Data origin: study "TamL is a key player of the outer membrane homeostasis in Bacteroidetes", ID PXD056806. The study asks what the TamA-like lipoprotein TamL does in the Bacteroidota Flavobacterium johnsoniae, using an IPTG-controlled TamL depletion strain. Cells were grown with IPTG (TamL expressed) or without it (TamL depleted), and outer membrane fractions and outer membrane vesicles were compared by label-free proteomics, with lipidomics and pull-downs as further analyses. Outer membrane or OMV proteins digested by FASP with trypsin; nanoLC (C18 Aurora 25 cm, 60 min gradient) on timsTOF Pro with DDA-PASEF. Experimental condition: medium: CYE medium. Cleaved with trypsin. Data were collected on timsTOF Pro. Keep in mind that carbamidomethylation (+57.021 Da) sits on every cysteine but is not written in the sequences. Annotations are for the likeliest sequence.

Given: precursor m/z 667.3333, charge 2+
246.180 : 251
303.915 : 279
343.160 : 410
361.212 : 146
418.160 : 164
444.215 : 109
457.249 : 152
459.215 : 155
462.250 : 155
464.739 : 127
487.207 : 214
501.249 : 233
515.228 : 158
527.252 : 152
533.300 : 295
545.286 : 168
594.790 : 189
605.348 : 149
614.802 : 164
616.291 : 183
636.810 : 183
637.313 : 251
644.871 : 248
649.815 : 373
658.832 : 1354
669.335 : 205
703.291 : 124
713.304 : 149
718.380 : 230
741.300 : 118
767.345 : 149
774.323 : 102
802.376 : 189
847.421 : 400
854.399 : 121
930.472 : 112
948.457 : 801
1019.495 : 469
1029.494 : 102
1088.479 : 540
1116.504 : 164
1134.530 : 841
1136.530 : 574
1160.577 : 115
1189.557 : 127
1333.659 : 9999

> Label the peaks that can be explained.
y2 246.180; y3 361.212; y4 462.250; y10-H2O++ 501.249; y5 533.300; b6 616.291; parent-NH3++ 658.832; b7-NH3 713.304; y7 718.380; y8 847.421; b9-H2O 854.399; y9 948.457; y10 1019.495; b11 1088.479; y11-H2O 1116.504; y11 1134.530; parent 1333.659

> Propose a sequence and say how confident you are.
AKDATQ[Deamidated]NAATDVK
Certainty: 0.98

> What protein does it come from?
Late embryogenesis abundant protein (SAMN05444388_101126, A0A1M6RQP1), residues 64 to 76.